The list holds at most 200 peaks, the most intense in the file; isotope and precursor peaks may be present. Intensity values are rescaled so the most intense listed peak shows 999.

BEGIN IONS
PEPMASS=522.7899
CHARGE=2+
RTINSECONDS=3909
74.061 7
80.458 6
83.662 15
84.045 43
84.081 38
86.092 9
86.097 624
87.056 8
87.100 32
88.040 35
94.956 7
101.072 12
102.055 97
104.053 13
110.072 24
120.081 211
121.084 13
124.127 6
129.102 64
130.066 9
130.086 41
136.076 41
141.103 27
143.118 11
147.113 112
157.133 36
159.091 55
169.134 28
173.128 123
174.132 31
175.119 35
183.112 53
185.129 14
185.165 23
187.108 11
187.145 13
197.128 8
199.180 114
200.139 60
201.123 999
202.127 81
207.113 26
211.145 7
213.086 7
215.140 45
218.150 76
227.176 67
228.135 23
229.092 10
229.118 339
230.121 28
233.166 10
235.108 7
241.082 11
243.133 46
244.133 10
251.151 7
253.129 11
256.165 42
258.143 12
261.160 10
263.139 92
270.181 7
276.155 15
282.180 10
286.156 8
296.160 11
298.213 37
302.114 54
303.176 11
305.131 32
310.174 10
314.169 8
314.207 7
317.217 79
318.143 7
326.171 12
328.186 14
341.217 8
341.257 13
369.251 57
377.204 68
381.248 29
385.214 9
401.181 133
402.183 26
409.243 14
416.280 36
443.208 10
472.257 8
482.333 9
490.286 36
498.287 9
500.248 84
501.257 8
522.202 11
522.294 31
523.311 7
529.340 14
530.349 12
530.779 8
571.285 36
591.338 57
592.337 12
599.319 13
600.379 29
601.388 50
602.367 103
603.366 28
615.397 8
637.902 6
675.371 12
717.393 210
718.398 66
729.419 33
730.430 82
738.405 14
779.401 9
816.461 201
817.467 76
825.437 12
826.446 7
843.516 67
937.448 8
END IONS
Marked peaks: y1 (147.113), y2 (218.150), y3 (317.217), y5 (602.367), y6 (717.393), y7 (816.461), b2 (229.118), b3 (328.186), y1-H2O (129.102), y1-NH3 (130.086), y2-H2O (200.139), b3-H2O (310.174), a1 (88.040), a2 (201.123), int VVA (270.181), int WV (286.156), int DW (302.114), int VDW (401.181), int VDWV (500.248), imm(K-NH3) (84.081), imm(L/I) (86.097), imm(W) (159.091), imm(L/I) isotope (87.100), a2 isotope (202.127), b2 isotope (230.121), int VDW isotope (402.183), y5 isotope (603.366), y6 isotope (718.398), y7 isotope (817.467)
Assignment: N[Deamidated]LVDWVVAK
Probability: 0.99
Formula: C49H77N11O14
Calculated mass: 1043.5651 Da
Intensity explained: 60%
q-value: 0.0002
From protein: ATP synthase subunit b (PSYICH_LOCUS5346, A0A9P0CQM4)
Position in protein: 216-224
Measured neutral mass: 1043.565 Da

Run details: This sample is of Psylliodes chrysocephalus origin. The sample: material: whole body, adult females (pool of 4). Protease for the digest: trypsin. Instrument = Q Exactive; fragmentation = HCD.